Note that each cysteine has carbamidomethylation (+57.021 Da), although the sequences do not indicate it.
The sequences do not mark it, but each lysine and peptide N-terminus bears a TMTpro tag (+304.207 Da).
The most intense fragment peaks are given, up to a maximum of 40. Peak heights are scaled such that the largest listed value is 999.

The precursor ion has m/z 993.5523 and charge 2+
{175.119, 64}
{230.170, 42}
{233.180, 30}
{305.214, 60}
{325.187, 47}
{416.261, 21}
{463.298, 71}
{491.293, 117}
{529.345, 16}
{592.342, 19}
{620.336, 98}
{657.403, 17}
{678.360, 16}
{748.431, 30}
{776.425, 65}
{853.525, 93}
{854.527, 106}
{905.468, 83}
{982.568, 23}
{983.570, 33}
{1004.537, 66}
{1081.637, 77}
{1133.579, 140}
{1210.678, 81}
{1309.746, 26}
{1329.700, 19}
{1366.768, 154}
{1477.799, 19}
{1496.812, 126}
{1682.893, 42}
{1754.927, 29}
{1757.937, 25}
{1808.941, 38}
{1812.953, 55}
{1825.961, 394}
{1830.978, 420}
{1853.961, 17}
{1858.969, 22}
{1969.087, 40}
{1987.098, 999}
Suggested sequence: WEGVEVEPVQLAVAR
Match probability: 99%
Mods: only the fixed ones
Chemical formula: C84[13C]7H145N21[15N]2O26
Mass error: -0.3 ppm
Explained intensity: 37%
Cleavages seen: 11 of 14
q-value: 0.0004
Order not fixed by the main ion series: P8-V9, A12-A14
Peak labels:
{175.119, 64} <y1>
{230.170, 42} <?>
{233.180, 30} <?>
{305.214, 60} <intact tag>
{325.187, 47} <internal PVQ>
{416.261, 21} <y4>
{463.298, 71} <a1>
{491.293, 117} <b1>
{529.345, 16} <y5>
{592.342, 19} <a2>
{620.336, 98} <b2>
{657.403, 17} <y6>
{678.360, 16} <?>
{748.431, 30} <a4>
{776.425, 65} <b4>
{853.525, 93} <y8>
{854.527, 106} <?>
{905.468, 83} <b5>
{982.568, 23} <y9>
{983.570, 33} <?>
{1004.537, 66} <b6>
{1081.637, 77} <y10>
{1133.579, 140} <b7>
{1210.678, 81} <y11>
{1309.746, 26} <y12>
{1329.700, 19} <b9>
{1366.768, 154} <y13>
{1477.799, 19} <y14-H2O>
{1496.812, 126} <?>
{1682.893, 42} <?>
{1754.927, 29} <?>
{1757.937, 25} <?>
{1808.941, 38} <?>
{1812.953, 55} <?>
{1825.961, 394} <?>
{1830.978, 420} <?>
{1853.961, 17} <?>
{1858.969, 22} <?>
{1969.087, 40} <?>
{1987.098, 999} <?>

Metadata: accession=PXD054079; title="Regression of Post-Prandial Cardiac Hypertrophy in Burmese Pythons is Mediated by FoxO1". The sample comes from Python bivittatus. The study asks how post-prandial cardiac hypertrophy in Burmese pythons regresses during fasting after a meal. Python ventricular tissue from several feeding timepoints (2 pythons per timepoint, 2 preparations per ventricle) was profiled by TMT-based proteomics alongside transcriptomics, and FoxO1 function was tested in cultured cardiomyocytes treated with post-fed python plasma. The sample: material: heart ventricle tissue; mixed: pooled feeding timepoints (TMT multiplex). For digestion, trypsin was used. Mass spectrometer used: Q Exactive HF-X. Processing: isotope clusters collapsed and converted to charge 1; other peaks left as measured.